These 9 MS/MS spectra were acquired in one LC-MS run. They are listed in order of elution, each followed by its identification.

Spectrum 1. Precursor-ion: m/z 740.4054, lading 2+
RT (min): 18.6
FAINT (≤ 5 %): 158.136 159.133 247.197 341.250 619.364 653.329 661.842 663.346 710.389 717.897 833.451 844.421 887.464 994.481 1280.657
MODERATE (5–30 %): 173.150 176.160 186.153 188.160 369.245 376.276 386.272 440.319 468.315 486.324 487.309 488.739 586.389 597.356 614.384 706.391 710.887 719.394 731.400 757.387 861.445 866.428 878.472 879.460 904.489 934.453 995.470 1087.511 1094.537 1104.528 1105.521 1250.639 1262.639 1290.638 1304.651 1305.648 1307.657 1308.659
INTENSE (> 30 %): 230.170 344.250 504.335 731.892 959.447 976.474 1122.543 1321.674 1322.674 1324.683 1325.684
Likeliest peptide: [+229.1629]-RVEC[+57.0215]SDQK[+229.1629], 99%
Mods: a TMT 6/10/11-plex tag on the N-terminus, carbamidomethylation on C4 and a TMT 6/10/11-plex tag on K8
Precursor mass error: +3.1 ppm
Bond coverage: 7 of 7
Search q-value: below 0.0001
Protein: Tripartite motif-containing protein 72 (Trim72, Q1XH17)
Protein's organism: Mus musculus
Peaks accounted for: {"376.276": "y1", "504.335": "y2", "619.364": "y3", "706.391": "y4", "866.428": "y5", "995.470": "y6", "1094.537": "y7", "386.272": "b1", "614.384": "b3", "861.445": "b5", "976.474": "b6", "488.739": "b6^2", "1104.528": "b7", "486.324": "y2-18", "487.309": "y2-17", "468.315": "b2-17", "597.356": "b3-17", "757.387": "b4-17", "844.421": "b5-17", "959.447": "b6-17", "1087.511": "b7-17", "586.389": "a3", "833.451": "a5", "731.400": "precursor-18^2", "731.892": "precursor-17^2", "230.170": "cleaved tag"}

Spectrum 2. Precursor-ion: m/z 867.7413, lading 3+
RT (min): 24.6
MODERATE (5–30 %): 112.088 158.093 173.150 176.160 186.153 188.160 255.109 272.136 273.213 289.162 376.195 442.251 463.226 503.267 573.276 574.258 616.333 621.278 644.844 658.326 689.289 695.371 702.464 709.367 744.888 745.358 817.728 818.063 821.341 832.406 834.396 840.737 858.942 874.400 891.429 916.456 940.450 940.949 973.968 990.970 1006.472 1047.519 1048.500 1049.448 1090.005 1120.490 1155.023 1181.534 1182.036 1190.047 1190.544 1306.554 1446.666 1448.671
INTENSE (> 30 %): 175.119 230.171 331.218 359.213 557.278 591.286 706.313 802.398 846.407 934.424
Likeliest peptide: [+229.1629]-EM[+15.9949]DTSEK[+229.1629]GEADLDDQSSNR, 99%
Mods: a TMT 6/10/11-plex tag on the N-terminus, oxidation on M2 and a TMT 6/10/11-plex tag on K7
Precursor mass error: +4.1 ppm
Bond coverage: 15 of 18
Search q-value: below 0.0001
Protein: Protein phosphatase 1 regulatory subunit 12B (Ppp1r12b, Q8BG95)
Protein's organism: Mus musculus
Peaks accounted for: {"175.119": "y1", "289.162": "y2", "376.195": "y3", "463.226": "y4", "591.286": "y5", "706.313": "y6", "821.341": "y7", "934.424": "y8", "1049.448": "y9", "1120.490": "y10", "1306.554": "y12", "832.406": "y13^2", "940.450": "y15^2", "990.970": "y16^2", "359.213": "b1", "621.278": "b3", "834.396": "b11^2", "158.093": "y1-17", "272.136": "y2-17", "573.276": "y5-18", "574.258": "y5-17", "689.289": "y6-17", "442.251": "b2-64", "557.278": "b3-64", "658.326": "b4-64", "745.358": "b5-64", "874.400": "b6-64", "331.218": "a1", "846.407": "precursor-64^3", "112.088": "imm. R-17", "230.171": "cleaved tag", "940.949": "y15^2 M+1"}

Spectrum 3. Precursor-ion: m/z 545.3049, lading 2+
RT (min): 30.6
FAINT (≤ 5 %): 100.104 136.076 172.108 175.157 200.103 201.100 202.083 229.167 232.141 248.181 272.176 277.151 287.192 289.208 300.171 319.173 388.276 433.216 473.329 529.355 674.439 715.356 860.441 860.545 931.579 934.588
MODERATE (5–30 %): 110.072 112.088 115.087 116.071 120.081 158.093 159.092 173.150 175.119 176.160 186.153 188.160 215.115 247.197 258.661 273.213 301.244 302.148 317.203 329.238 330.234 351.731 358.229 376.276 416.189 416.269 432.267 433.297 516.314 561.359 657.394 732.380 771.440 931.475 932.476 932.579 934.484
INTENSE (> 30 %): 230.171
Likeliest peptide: [+229.1629]-QWLNSGR, 98%
Mods: a TMT 6/10/11-plex tag on the N-terminus
Precursor mass error: +2.1 ppm
Bond coverage: 5 of 6
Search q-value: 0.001
Protein: Protein phosphatase 1 regulatory subunit 12B (Ppp1r12b, Q8BG95)
Protein's organism: Mus musculus
Peaks accounted for: {"175.119": "y1", "232.141": "y2", "319.173": "y3", "433.216": "y4", "732.380": "y6", "358.229": "b1", "657.394": "b3", "771.440": "b4", "158.093": "y1-17", "215.115": "y2-17", "302.148": "y3-17", "416.189": "y4-17", "715.356": "y6-17", "330.234": "a1", "516.314": "a2", "112.088": "imm. R-17", "159.092": "imm. W", "230.171": "cleaved tag"}

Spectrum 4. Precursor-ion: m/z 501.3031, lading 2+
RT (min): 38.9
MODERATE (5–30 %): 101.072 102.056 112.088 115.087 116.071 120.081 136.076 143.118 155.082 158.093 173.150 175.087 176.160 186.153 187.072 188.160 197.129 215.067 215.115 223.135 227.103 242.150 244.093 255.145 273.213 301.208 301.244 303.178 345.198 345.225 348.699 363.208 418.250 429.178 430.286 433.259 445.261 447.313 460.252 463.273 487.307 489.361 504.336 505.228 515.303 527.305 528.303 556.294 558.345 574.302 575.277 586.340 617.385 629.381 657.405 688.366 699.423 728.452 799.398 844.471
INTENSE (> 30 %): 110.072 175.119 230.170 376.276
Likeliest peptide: [+229.1629]-DVAALAGR, 99%
Mods: a TMT 6/10/11-plex tag on the N-terminus
Precursor mass error: +4.8 ppm
Bond coverage: 5 of 7
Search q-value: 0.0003
Protein: Biogenesis of lysosome-related organelles complex 1 subunit 3 (Bloc1s3, Q5U5M8)
Protein's organism: Mus musculus
Peaks accounted for: {"175.119": "y1", "303.178": "y3", "657.405": "y7", "345.198": "b1", "515.303": "b3", "586.340": "b4", "699.423": "b5", "158.093": "y1-17", "215.115": "y2-17", "558.345": "a4", "242.150": "int VAA", "112.088": "imm. R-17", "230.170": "cleaved tag"}

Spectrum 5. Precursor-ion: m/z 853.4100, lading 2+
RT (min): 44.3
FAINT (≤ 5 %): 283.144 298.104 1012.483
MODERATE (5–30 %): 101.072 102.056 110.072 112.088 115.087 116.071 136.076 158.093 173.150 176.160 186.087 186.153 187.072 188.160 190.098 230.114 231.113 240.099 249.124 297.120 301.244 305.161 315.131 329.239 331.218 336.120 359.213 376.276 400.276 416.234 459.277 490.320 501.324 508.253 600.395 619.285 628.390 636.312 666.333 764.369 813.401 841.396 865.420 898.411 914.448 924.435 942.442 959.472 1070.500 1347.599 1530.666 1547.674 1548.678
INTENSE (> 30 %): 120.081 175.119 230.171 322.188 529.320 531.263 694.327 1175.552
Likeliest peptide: [+229.1629]-EGDYFTQQGEFR, 99%
Mods: a TMT 6/10/11-plex tag on the N-terminus
Precursor mass error: +6.3 ppm
Bond coverage: 10 of 11
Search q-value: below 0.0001
Protein: Dolichyl-diphosphooligosaccharide--protein glycosyltransferase subunit STT3B (Stt3b, Q3TDQ1)
Protein's organism: Mus musculus
Peaks accounted for: {"175.119": "y1", "322.188": "y2", "508.253": "y4", "636.312": "y5", "764.369": "y6", "865.420": "y7", "1012.483": "y8", "1175.552": "y9", "1347.599": "y11", "359.213": "b1", "416.234": "b2", "531.263": "b3", "694.327": "b4", "841.396": "b5", "942.442": "b6", "1070.500": "b7", "158.093": "y1-17", "305.161": "y2-17", "619.285": "y5-17", "924.435": "b6-18", "331.218": "a1", "666.333": "a4", "813.401": "a5", "914.448": "a6", "186.087": "int QG", "187.072": "int GE", "230.114": "int TQ", "231.113": "int FT-18", "249.124": "int FT", "297.120": "int QGE-18", "315.131": "int QGE", "336.120": "int GDY", "101.072": "imm. Q", "102.056": "imm. E", "112.088": "imm. R-17", "120.081": "imm. F", "136.076": "imm. Y", "230.171": "cleaved tag"}

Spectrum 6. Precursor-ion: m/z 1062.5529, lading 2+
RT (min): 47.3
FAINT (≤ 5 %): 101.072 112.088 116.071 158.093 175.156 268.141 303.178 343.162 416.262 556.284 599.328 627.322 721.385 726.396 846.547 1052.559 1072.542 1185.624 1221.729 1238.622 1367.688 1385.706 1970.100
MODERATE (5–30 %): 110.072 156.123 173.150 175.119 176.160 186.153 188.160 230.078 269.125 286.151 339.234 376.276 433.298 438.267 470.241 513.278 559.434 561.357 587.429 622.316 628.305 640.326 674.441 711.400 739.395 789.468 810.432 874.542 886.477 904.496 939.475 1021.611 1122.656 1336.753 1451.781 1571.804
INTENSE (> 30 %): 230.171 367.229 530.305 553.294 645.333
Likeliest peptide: [+229.1629]-HADSVAELGEQIDNLQR, 99%
Mods: a TMT 6/10/11-plex tag on the N-terminus
Precursor mass error: +4.8 ppm
Bond coverage: 14 of 16
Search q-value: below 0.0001
Peaks accounted for: {"175.119": "y1", "303.178": "y2", "416.262": "y3", "530.305": "y4", "645.333": "y5", "886.477": "y7", "1072.542": "y9", "1185.624": "y10", "1385.706": "y12", "1571.804": "y14", "367.229": "b1", "438.267": "b2", "553.294": "b3", "640.326": "b4", "739.395": "b5", "810.432": "b6", "939.475": "b7", "1052.559": "b8", "1238.622": "b10", "158.093": "y1-17", "286.151": "y2-17", "513.278": "y4-17", "627.322": "y5-18", "628.305": "y5-17", "1367.688": "y12-18", "622.316": "b4-18", "721.385": "b5-18", "339.234": "a1", "711.400": "a5", "230.078": "int DN", "343.162": "int IDN", "101.072": "imm. Q", "110.072": "imm. H", "112.088": "imm. R-17", "230.171": "cleaved tag"}

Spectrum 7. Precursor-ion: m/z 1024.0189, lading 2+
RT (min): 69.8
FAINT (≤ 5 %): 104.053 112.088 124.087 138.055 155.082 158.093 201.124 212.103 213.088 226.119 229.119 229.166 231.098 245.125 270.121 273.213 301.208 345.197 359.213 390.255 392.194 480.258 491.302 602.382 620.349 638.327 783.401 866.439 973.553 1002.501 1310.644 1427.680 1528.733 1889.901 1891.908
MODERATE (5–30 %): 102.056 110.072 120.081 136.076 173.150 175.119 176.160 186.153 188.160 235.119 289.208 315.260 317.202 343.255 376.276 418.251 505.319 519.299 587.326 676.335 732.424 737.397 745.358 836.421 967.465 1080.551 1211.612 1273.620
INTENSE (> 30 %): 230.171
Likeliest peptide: [+229.1629]-STTTTDMITEVGTAFSR, 99%
Mods: a TMT 6/10/11-plex tag on the N-terminus
Precursor mass error: +4.4 ppm
Bond coverage: 12 of 16
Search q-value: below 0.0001
Protein: ATP-dependent (S)-NAD(P)H-hydrate dehydratase (Naxd, Q9CZ42)
Protein's organism: Mus musculus
Peaks accounted for: {"175.119": "y1", "480.258": "y4", "638.327": "y6", "737.397": "y7", "866.439": "y8", "1211.612": "y11", "1427.680": "y13", "1528.733": "y14", "317.202": "b1", "418.251": "b2", "519.299": "b3", "620.349": "b4", "836.421": "b6", "967.465": "b7", "1080.551": "b8", "1310.644": "b10", "158.093": "y1-17", "245.125": "y2-17", "392.194": "y3-17", "289.208": "a1", "390.255": "a2", "491.302": "a3", "102.056": "imm. E", "104.053": "imm. M", "112.088": "imm. R-17", "120.081": "imm. F", "230.171": "cleaved tag"}

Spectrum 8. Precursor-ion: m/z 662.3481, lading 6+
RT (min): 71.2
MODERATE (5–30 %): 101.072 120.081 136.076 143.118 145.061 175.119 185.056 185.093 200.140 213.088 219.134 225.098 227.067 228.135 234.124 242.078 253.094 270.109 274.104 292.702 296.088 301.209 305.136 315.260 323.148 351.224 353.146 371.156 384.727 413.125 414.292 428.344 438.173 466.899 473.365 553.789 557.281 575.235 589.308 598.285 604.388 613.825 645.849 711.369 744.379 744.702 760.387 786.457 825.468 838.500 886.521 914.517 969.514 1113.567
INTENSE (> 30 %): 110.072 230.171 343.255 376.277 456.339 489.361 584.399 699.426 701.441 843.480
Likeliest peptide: [+229.1629]-LLQDSGAPDGTLNIIHGQHDAVNFIC[+57.0215]DHPDIK[+229.1629], 99%
Mods: a TMT 6/10/11-plex tag on the N-terminus, carbamidomethylation on C26 and a TMT 6/10/11-plex tag on K32
Precursor mass error: +4.9 ppm
Bond coverage: 16 of 31
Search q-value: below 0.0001
Protein: Methylmalonate-semialdehyde/malonate-semialdehyde dehydrogenase [acylating], mitochondrial (Aldh6a1, Q9EQ20)
Protein's organism: Mus musculus
Peaks accounted for: {"376.277": "y1", "489.361": "y2", "604.388": "y3", "701.441": "y4", "351.224": "y4^2", "838.500": "y5", "1113.567": "y7", "557.281": "y7^2", "613.825": "y8^2", "744.379": "y10^2", "744.702": "y17^3", "343.255": "b1", "456.339": "b2", "584.399": "b3", "699.426": "b4", "786.457": "b5", "843.480": "b6", "914.517": "b7", "825.468": "b6-18", "315.260": "a1", "428.344": "a2", "886.521": "a7", "145.061": "int SG", "185.093": "int PD-28", "200.140": "int LN-28", "213.088": "int PD", "225.098": "int HD-28", "228.135": "int LN", "253.094": "int HD", "270.109": "int PDG", "274.104": "int DGT", "323.148": "int HGQ", "371.156": "int PDGT", "413.125": "int C[+57.0215]DH", "438.173": "int GQHD", "598.285": "int PDGTLN", "101.072": "imm. Q", "110.072": "imm. H", "120.081": "imm. F", "230.171": "cleaved tag"}

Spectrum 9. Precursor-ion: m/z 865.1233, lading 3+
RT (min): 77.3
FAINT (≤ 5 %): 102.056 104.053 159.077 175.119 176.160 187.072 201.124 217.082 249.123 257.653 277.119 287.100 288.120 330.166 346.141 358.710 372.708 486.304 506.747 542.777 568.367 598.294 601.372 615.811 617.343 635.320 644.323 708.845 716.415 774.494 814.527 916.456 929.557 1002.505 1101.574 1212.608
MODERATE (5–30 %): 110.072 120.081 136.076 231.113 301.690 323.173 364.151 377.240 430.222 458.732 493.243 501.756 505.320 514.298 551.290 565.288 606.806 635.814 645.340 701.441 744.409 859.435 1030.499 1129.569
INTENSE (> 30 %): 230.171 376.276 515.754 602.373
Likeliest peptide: [+229.1629]-FHMVDGNVTGEFTDLVPEK[+229.1629], 99%
Mods: a TMT 6/10/11-plex tag on the N-terminus and a TMT 6/10/11-plex tag on K19
Precursor mass error: +7.0 ppm
Bond coverage: 17 of 18
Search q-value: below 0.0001
Protein: Activator of 90 kDa heat shock protein ATPase homolog 1 (Ahsa1, Q8BK64)
Protein's organism: Mus musculus
Peaks accounted for: {"376.276": "y1", "505.320": "y2", "602.373": "y3", "301.690": "y3^2", "701.441": "y4", "814.527": "y5", "929.557": "y6", "377.240": "b1", "514.298": "b2", "257.653": "b2^2", "645.340": "b3", "323.173": "b3^2", "744.409": "b4", "372.708": "b4^2", "859.435": "b5", "430.222": "b5^2", "916.456": "b6", "458.732": "b6^2", "1030.499": "b7", "515.754": "b7^2", "1129.569": "b8", "565.288": "b8^2", "615.811": "b9^2", "644.323": "b10^2", "708.845": "b11^2", "506.747": "b7-18^2", "1212.608": "b9-18", "606.806": "b9-18^2", "635.320": "b10-18^2", "635.814": "b10-17^2", "486.304": "a2", "617.343": "a3", "716.415": "a4", "1002.505": "a7", "1101.574": "a8", "159.077": "int TG", "187.072": "int GE", "201.124": "int VT", "217.082": "int TD", "231.113": "int FT-18", "249.123": "int FT", "277.119": "int EF", "287.100": "int DGN", "288.120": "int TGE", "330.166": "int TDL", "346.141": "int FTD-18", "364.151": "int FTD", "102.056": "imm. E", "104.053": "imm. M", "110.072": "imm. H", "120.081": "imm. F", "230.171": "cleaved tag"}

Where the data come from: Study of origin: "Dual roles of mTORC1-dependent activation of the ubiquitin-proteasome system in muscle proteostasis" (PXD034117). The sample originates from Mus musculus. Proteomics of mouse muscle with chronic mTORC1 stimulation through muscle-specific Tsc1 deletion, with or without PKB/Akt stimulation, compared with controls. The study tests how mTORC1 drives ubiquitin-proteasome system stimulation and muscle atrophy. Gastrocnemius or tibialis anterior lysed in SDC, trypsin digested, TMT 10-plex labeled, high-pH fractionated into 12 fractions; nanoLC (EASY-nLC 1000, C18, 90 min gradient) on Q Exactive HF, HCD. Experimental condition: material: skeletal muscle. Enzyme: trypsin. Instrument | Q Exactive HF.